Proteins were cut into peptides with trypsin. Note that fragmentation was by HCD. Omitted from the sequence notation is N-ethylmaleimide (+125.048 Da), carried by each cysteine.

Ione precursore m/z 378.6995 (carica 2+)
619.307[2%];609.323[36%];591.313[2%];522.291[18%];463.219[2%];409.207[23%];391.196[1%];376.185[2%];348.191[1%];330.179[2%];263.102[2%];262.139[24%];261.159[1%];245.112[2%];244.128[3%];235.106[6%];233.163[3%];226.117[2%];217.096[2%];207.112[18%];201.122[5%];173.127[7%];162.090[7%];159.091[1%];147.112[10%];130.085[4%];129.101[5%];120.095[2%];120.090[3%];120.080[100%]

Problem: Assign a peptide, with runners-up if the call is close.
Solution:
- FSLFVGS (prob. 0.95)

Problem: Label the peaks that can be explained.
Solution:
immonium F	120.08
y6	609.32
y3	262.14
y4	409.21
a2	207.11
y5	522.29
int SL-28	173.13
b2	235.11
int SL	201.12
y3-18	244.13
int LF-28	233.16
y6-18	591.31
b3-18	330.18
b2-18	217.10
y4-18	391.20
int LF	261.16
b3	348.19

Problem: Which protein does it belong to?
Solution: RHTO0S03e04742g1_1 (RHTO0S_03e04742g, A0A061ATU8, Rhodotorula toruloides), residues 94 to 100 (shared; other genes: 3).

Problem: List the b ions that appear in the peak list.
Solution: b2 and b3.

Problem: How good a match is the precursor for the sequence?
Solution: The deviation from the calculated m/z of 378.7000 is -1.2 ppm.